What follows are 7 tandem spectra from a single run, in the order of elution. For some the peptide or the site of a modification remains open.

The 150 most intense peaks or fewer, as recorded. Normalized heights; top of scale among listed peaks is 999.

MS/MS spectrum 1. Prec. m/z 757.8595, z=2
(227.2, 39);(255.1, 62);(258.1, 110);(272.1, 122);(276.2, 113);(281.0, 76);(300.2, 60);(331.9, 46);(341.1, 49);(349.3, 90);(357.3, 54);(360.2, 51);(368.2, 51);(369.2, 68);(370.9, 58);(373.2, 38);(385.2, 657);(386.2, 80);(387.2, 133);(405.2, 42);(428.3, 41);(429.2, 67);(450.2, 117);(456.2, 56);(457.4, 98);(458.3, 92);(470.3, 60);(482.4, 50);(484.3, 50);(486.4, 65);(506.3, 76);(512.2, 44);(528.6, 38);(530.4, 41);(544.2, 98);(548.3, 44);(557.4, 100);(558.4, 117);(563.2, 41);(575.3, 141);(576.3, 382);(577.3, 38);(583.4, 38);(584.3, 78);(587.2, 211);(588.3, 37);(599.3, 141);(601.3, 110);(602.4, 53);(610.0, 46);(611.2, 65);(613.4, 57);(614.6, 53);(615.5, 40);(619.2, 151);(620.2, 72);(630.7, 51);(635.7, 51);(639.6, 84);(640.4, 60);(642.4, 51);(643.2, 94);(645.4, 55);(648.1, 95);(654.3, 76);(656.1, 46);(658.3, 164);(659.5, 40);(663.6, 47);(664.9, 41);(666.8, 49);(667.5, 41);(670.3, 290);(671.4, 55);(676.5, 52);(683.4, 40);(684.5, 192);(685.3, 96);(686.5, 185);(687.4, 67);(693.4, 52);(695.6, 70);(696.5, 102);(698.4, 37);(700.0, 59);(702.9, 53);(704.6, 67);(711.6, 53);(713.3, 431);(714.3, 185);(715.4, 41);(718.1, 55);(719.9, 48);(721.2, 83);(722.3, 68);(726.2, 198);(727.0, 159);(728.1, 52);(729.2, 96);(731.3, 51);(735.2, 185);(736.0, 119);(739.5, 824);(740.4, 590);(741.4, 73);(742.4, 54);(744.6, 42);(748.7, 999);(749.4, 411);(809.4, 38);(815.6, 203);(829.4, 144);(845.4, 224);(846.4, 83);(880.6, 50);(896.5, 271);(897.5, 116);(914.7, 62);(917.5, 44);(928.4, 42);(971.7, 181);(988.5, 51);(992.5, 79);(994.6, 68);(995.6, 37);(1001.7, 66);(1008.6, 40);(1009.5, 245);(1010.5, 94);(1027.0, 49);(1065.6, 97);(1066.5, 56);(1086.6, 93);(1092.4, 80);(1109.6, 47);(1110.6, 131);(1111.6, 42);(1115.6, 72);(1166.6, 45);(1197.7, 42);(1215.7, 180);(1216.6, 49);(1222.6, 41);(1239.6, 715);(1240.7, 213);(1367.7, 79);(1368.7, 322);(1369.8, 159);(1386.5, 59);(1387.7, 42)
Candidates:
1) [Carbamidomethyl]-LEEDGVEVHTSSR (70%)
Ions assigned:
m/z 300.2: b2
m/z 349.3: y3
m/z 544.2: y10^2 or b4
m/z 583.4: b5-H2O
m/z 601.3: b5
m/z 602.4: b5 isotope
m/z 686.5: y6
m/z 687.4: y6 isotope
m/z 748.7: prec-H2O^2
m/z 815.6: y7
m/z 829.4: b7
m/z 896.5: y8-H2O
m/z 897.5: y8-H2O isotope
m/z 914.7: y8
m/z 971.7: y9
m/z 1065.6: b9
m/z 1066.5: b9 isotope
m/z 1086.6: y10
m/z 1166.6: b10
m/z 1197.7: y11-H2O
m/z 1215.7: y11
m/z 1216.6: y11 isotope

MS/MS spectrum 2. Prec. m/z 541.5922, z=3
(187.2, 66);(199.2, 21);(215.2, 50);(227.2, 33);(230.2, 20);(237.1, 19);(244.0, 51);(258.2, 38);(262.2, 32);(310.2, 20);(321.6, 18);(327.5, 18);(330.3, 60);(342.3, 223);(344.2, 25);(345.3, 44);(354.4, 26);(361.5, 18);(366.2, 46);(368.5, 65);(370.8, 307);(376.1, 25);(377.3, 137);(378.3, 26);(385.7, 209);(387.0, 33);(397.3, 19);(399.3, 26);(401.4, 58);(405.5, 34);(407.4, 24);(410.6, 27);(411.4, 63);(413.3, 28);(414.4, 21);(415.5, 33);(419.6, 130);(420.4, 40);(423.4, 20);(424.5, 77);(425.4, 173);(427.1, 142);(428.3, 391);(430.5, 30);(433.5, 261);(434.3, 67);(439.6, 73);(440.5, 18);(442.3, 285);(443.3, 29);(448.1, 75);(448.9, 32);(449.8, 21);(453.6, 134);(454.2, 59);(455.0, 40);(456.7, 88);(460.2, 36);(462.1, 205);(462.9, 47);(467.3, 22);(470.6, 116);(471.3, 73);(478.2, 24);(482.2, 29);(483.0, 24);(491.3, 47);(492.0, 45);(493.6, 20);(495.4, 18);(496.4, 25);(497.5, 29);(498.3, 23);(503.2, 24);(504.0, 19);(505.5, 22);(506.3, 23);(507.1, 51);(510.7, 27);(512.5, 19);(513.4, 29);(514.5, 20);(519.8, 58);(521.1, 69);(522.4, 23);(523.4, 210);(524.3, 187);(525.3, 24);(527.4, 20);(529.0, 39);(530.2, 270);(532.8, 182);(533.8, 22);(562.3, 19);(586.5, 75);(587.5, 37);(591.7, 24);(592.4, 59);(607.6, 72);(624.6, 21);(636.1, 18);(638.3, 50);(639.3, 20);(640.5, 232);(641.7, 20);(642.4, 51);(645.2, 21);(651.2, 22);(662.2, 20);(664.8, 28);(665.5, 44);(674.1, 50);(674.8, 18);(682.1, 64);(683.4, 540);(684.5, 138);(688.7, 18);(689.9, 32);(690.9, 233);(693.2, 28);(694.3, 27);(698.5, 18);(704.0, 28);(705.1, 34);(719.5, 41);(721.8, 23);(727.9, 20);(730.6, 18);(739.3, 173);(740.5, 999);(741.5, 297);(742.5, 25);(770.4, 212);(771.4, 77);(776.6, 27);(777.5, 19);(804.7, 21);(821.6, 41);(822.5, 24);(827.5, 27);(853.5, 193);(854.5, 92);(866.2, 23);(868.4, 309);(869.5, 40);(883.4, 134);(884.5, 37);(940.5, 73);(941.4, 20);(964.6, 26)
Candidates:
1) [Carbamidomethyl]-AFHNDQLGPFYEK (40%)
2) AFH[Carbamidomethyl]NDQLGPFYEK (35%)
Ions assigned (first sequence):
m/z 342.3: y5^2
m/z 370.8: y6^2
m/z 385.7: b6^2
m/z 413.3: b3
m/z 427.1: y7^2
m/z 442.3: b7^2
m/z 470.6: b8^2
m/z 527.4: b4
m/z 683.4: y5
m/z 684.5: y5 isotope
m/z 740.5: y6
m/z 741.5: y6 isotope
m/z 770.4: b6
m/z 771.4: b6 isotope
m/z 853.5: y7
m/z 854.5: y7 isotope
m/z 883.4: b7
m/z 884.5: b7 isotope
m/z 940.5: b8
m/z 941.4: b8 isotope

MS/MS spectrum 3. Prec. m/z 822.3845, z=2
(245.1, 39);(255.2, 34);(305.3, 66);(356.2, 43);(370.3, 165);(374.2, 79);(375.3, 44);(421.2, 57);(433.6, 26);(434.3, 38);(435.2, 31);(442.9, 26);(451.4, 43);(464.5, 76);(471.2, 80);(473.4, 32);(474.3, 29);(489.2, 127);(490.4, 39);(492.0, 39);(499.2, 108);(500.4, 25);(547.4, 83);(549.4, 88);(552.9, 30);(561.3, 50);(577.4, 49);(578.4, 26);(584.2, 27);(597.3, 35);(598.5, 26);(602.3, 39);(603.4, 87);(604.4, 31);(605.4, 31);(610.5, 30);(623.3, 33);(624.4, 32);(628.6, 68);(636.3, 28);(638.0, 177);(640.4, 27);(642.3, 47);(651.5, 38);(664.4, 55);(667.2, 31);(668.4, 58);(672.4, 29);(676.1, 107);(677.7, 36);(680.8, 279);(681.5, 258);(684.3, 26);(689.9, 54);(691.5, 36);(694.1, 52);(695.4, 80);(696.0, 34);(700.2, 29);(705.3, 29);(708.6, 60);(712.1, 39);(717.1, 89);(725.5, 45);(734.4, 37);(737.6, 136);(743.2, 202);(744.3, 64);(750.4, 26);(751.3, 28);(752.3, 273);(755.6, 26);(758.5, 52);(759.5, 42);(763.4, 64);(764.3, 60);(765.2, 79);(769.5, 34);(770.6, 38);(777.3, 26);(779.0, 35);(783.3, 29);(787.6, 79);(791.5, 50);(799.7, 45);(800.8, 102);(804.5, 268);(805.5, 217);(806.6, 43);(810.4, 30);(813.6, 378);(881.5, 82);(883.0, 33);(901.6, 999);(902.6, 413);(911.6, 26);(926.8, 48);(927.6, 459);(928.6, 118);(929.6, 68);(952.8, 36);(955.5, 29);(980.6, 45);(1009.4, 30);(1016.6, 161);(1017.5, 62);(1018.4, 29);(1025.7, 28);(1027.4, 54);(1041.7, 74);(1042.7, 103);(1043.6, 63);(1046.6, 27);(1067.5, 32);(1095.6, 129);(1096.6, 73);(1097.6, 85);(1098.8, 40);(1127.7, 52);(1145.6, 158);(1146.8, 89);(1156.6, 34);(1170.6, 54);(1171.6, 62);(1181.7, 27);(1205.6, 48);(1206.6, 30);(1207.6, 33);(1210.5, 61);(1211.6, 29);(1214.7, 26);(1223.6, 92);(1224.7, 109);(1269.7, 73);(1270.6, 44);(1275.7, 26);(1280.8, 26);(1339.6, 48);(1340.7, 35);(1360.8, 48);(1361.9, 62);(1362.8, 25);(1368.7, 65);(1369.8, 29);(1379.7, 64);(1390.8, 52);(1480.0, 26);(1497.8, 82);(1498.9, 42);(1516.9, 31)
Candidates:
1) [Delta:H(2)C(2)]-DLDEEDPKEIEASK (85%)
Ions assigned:
m/z 255.2: b2
m/z 305.3: y3
m/z 370.3: b3
m/z 434.3: y4
m/z 471.2: a4
m/z 499.2: b4
m/z 500.4: b4 isotope
m/z 547.4: y5
m/z 549.4: b9^2
m/z 638.0: y11^2
m/z 695.4: y12^2
m/z 743.2: b6
m/z 744.3: b6 isotope
m/z 804.5: y7
m/z 813.6: prec-H2O^2
m/z 901.6: y8
m/z 902.6: y8 isotope
m/z 1016.6: y9
m/z 1017.5: y9 isotope
m/z 1097.6: b9
m/z 1098.8: b9 isotope
m/z 1127.7: y10-H2O
m/z 1145.6: y10
m/z 1146.8: y10 isotope
m/z 1210.5: b10
m/z 1211.6: b10 isotope
m/z 1339.6: b11
m/z 1340.7: b11 isotope
m/z 1497.8: b13
m/z 1498.9: b13 isotope

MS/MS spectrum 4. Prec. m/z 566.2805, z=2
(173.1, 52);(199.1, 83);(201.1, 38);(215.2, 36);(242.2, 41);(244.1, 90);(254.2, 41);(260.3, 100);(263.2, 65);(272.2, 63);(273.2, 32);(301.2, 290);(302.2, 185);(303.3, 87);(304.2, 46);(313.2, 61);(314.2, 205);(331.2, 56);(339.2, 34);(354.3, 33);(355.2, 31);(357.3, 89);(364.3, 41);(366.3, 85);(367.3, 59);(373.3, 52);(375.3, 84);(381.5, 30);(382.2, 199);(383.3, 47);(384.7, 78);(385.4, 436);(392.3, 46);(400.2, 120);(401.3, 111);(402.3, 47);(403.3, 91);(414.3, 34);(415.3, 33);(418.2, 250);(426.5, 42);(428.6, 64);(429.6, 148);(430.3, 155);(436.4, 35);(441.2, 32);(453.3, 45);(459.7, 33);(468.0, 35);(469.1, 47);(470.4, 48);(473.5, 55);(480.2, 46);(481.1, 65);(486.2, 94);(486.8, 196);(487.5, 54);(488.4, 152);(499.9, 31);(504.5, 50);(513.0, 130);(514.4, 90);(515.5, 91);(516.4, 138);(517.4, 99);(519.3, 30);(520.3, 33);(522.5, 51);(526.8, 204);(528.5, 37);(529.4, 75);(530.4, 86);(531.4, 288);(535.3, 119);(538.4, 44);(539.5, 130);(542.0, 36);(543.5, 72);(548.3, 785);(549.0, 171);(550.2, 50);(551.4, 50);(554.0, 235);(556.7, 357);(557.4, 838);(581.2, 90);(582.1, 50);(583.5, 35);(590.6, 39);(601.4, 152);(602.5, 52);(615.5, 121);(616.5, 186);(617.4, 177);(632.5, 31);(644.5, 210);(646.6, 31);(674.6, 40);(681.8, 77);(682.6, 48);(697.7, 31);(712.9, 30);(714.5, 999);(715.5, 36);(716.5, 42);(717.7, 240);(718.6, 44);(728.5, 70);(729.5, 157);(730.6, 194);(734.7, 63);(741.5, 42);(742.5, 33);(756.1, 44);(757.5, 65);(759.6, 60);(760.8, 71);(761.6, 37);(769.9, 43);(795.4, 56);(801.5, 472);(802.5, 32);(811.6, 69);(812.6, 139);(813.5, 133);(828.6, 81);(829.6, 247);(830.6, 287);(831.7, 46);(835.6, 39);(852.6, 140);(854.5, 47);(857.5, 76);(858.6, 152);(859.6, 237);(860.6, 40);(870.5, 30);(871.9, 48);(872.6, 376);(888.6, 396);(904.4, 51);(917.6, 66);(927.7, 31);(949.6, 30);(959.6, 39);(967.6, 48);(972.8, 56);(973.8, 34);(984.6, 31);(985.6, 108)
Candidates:
1) N[Deamidated]GASSPEDIIK (98%)
Ions assigned:
m/z 173.1: b2
m/z 244.1: b3
m/z 260.3: y2
m/z 313.2: b4-H2O
m/z 314.2: b4-NH3
m/z 331.2: b4
m/z 373.3: y3
m/z 400.2: b5-H2O
m/z 418.2: b5
m/z 470.4: y4-H2O
m/z 488.4: y4
m/z 515.5: b6
m/z 557.4: prec-H2O^2
m/z 617.4: y5
m/z 644.5: b7
m/z 714.5: y6
m/z 715.5: y6 isotope
m/z 801.5: y7
m/z 802.5: y7 isotope
m/z 870.5: y8-H2O
m/z 872.6: b9
m/z 888.6: y8
m/z 959.6: y9
m/z 967.6: b10-H2O
m/z 985.6: b10

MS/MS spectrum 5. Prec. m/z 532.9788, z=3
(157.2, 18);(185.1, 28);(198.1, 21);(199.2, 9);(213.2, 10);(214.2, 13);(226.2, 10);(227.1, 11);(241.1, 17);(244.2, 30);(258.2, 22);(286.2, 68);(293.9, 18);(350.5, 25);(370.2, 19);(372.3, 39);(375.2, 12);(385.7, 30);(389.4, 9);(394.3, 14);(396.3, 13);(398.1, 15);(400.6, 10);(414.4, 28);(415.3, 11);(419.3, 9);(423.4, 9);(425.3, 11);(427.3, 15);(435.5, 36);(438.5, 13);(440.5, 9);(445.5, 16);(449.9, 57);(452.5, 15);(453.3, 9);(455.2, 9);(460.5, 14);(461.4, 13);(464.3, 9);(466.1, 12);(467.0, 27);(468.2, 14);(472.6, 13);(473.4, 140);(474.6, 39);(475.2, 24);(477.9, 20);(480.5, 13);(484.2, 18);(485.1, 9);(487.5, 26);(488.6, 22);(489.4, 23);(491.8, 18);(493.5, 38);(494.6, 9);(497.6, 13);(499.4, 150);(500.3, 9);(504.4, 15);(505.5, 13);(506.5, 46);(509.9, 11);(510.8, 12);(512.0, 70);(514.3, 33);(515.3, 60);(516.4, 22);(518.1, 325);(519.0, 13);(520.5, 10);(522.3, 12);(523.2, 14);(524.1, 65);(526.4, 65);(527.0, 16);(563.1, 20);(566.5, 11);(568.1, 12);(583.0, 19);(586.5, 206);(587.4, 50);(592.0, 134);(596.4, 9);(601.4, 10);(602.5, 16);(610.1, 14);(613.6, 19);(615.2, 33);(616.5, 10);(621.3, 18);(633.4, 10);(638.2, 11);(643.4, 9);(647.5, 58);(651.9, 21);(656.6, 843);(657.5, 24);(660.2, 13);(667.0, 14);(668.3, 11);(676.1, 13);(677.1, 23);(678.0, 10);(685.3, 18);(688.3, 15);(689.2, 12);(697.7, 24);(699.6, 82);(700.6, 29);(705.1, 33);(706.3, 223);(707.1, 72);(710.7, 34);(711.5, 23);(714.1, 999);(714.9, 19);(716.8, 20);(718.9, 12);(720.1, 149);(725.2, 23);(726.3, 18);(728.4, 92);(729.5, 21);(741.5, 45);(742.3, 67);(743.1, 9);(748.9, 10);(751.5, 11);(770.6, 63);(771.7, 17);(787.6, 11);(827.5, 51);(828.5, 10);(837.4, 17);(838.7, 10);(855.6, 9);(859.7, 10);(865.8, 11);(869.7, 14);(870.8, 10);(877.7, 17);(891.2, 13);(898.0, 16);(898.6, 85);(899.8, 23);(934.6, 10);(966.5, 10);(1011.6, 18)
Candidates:
1) [Carbamidomethyl]-LDEEALVAILTKPK (60%)
2) LD[Carbamidomethyl]EEALVAILTKPK (10%)
Ions assigned (first sequence):
m/z 244.2: y2
m/z 258.2: a2
m/z 286.2: b2
m/z 372.3: y3
m/z 414.4: b7^2
m/z 435.5: y8^2
m/z 449.9: b8^2
m/z 473.4: y4
m/z 474.6: y4 isotope
m/z 506.5: b9^2
m/z 586.5: y5
m/z 587.4: y5 isotope
m/z 592.0: y11^2
m/z 656.6: y12^2
m/z 699.6: y6
m/z 700.6: y6 isotope
m/z 714.1: y13^2
m/z 728.4: b6
m/z 729.5: b6 isotope
m/z 770.6: y7
m/z 771.7: y7 isotope
m/z 827.5: b7
m/z 828.5: b7 isotope
m/z 898.6: b8
m/z 899.8: b8 isotope

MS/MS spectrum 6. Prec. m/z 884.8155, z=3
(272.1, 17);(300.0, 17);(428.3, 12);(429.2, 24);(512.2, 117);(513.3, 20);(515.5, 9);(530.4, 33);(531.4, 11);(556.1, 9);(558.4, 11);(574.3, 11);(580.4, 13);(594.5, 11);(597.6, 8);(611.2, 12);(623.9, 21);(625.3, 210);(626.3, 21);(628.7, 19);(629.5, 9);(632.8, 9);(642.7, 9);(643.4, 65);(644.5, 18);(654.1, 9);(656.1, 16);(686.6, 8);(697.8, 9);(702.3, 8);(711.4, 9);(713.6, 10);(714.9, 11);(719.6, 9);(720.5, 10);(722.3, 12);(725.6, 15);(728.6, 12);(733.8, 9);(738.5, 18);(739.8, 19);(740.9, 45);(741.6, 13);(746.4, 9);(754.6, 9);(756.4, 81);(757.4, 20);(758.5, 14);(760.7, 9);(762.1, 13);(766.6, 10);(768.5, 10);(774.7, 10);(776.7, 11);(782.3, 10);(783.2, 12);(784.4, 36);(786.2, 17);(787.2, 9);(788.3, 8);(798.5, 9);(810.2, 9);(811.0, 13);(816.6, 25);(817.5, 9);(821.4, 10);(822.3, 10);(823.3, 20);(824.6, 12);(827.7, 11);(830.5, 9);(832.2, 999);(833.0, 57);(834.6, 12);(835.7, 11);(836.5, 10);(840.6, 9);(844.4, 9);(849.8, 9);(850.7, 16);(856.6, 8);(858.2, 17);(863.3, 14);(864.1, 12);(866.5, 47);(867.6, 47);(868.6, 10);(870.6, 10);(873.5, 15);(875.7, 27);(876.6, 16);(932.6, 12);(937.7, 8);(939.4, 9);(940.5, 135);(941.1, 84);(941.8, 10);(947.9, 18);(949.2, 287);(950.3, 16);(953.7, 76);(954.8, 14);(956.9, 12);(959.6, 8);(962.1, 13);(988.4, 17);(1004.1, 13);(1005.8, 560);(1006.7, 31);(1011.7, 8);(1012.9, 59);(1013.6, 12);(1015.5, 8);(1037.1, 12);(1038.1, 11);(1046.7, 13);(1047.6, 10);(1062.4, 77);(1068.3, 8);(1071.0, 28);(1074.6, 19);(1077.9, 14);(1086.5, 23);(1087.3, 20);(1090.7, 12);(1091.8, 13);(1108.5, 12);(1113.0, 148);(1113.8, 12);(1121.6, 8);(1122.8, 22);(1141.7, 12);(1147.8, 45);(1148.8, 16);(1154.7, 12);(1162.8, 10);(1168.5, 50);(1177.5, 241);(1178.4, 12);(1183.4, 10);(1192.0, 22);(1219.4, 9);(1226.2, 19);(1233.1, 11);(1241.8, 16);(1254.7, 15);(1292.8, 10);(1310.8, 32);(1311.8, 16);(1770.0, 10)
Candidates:
1) [Carbamidomethyl]-IEETLIQPTFIYGHPVEISPLAK (85%)
Ions assigned:
m/z 512.2: b4-H2O
m/z 513.3: b4-H2O isotope
m/z 530.4: b4
m/z 531.4: b4 isotope
m/z 625.3: b5-H2O
m/z 626.3: b5-H2O isotope
m/z 643.4: b5
m/z 644.5: b5 isotope
m/z 756.4: b6
m/z 866.5: b7-H2O
m/z 867.6: b7-NH3
m/z 868.6: b7-NH3 isotope
m/z 949.2: y17^2
m/z 953.7: y9
m/z 954.8: y9 isotope
m/z 1005.8: y18^2
m/z 1062.4: y19^2
m/z 1113.0: y20^2 or b19^2
m/z 1147.8: y11
m/z 1148.8: y11 isotope
m/z 1177.5: y21^2
m/z 1310.8: y12
m/z 1311.8: y12 isotope

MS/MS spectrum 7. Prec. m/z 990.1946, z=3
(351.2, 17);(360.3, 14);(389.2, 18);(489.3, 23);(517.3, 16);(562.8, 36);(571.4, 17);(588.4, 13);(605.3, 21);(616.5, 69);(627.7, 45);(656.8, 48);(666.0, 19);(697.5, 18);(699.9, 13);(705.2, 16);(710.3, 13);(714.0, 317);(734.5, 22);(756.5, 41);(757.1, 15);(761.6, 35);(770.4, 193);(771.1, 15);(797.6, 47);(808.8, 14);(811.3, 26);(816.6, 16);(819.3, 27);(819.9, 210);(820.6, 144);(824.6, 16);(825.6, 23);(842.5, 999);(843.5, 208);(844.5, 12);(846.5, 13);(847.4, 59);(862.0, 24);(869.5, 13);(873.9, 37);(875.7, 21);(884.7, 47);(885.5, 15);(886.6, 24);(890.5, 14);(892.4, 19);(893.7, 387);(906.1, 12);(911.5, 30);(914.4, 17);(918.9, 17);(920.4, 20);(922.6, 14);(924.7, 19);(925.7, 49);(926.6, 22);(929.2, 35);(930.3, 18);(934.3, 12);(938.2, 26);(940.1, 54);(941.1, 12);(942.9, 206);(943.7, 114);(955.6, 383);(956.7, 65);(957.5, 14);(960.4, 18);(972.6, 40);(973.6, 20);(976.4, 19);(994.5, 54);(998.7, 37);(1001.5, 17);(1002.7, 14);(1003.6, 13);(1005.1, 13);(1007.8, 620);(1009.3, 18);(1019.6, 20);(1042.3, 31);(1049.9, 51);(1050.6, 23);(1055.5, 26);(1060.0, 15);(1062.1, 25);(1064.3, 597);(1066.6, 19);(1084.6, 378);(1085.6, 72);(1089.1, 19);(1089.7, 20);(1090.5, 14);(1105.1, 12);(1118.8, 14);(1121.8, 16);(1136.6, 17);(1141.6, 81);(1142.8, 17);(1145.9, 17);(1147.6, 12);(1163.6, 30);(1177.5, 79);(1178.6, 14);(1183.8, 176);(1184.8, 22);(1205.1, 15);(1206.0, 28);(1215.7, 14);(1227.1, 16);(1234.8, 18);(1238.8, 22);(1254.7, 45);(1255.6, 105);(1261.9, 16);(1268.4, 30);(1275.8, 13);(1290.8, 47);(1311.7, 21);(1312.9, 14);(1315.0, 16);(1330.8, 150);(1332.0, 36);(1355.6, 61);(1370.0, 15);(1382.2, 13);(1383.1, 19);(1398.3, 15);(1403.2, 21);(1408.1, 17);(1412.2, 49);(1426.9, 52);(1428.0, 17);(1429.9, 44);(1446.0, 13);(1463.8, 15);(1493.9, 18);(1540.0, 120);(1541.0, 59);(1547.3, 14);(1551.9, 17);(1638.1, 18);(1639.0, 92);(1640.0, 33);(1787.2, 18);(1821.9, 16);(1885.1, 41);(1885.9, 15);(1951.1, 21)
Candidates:
1) IGITH[Carbamidomethyl]FAQSELGDIVFVELPEVGAEIK (35%)
2) [Carbamidomethyl]-IGITHFAQSELGDIVFVELPEVGAEIK (15%)
Ions assigned (first sequence):
m/z 616.5: y6
m/z 714.0: b13^2
m/z 761.6: b14-H2O^2
m/z 770.4: b14^2
m/z 797.6: b7
m/z 819.9: b15^2
m/z 842.5: y8
m/z 843.5: y8 isotope
m/z 893.7: b16^2
m/z 925.7: b8
m/z 926.6: b8 isotope
m/z 942.9: b17^2
m/z 955.6: y9
m/z 956.7: y9 isotope
m/z 994.5: b9-H2O
m/z 998.7: b18-H2O^2
m/z 1007.8: b18^2
m/z 1064.3: b19^2
m/z 1084.6: y10
m/z 1085.6: y10 isotope
m/z 1141.6: b10
m/z 1183.8: y11
m/z 1184.8: y11 isotope
m/z 1254.7: b11
m/z 1255.6: b23^2
m/z 1290.8: b24^2
m/z 1311.7: b12
m/z 1312.9: b12 isotope
m/z 1330.8: y12
m/z 1332.0: y12 isotope
m/z 1426.9: b13
m/z 1428.0: b13 isotope
m/z 1429.9: y13
m/z 1540.0: b14
m/z 1541.0: b14 isotope
m/z 1639.0: b15
m/z 1885.1: b17
m/z 1885.9: b17 isotope

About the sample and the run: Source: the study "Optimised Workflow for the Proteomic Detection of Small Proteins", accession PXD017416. Sampled organism(s): Bacillus subtilis subsp. subtilis str. 168. Cells sonicated; optional small-protein enrichment on 8.5 nm pore styrene-divinylbenzene resin; TCEP/iodoacetamide; digestion with trypsin, Lys-C or Arg-C (RapiGest in main experiment); C18 tips; nanoLC C18 20 cm; top20 CID on Orbitrap Elite or top10 HCD on Q Exactive. Recorded for this sample: strain: 168 trp+; material: cells; extract: trypsin digest; method: LTQ Orbitrap Elite, CID. Proteins were proteolysed with trypsin. Spectra were acquired by CID fragmentation. Fragment masses are of low resolution, good to about 0.5 m/z.